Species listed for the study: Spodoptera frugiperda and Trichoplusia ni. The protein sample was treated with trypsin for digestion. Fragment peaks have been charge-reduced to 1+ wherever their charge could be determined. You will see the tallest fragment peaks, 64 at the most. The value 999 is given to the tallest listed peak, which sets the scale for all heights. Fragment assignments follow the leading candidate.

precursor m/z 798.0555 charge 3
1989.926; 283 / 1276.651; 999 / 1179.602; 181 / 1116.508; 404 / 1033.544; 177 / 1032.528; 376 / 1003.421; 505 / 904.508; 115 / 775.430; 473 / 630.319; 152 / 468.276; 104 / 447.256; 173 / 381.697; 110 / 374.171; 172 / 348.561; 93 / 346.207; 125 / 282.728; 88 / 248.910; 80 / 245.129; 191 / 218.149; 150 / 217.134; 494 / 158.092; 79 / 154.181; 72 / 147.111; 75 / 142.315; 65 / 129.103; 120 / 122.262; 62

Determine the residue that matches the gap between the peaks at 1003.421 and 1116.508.
Observed 113.087, residue mass 113.084, matched to leucine or isoleucine (L/I).

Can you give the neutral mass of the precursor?
Multiplying (m/z − 1.00728) by 3 gives a neutral mass of 2391.145 Da.

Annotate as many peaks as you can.
y1 at 147.111, y2 at 218.149, y3 at 346.207, y4 at 447.256, y7 at 775.430, y9 at 1032.528, y10 at 1179.602, y11 at 1276.651, b9 at 1003.421, b10 at 1116.508, y1-H2O at 129.103, int. PF-CO at 217.134, int. PF at 245.129, int. PFE at 374.171

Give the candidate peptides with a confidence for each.
VDGKTEEDELPFEQSQITQAK (high)

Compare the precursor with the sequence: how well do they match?
The calculated value is m/z 798.0553, and the resulting error is +0.2 ppm.

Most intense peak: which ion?
m/z 1276.651, ion y11, the last 11 residues (PFEQSQITQAK), charge 1+.

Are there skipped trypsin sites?
1, C-terminal to K4.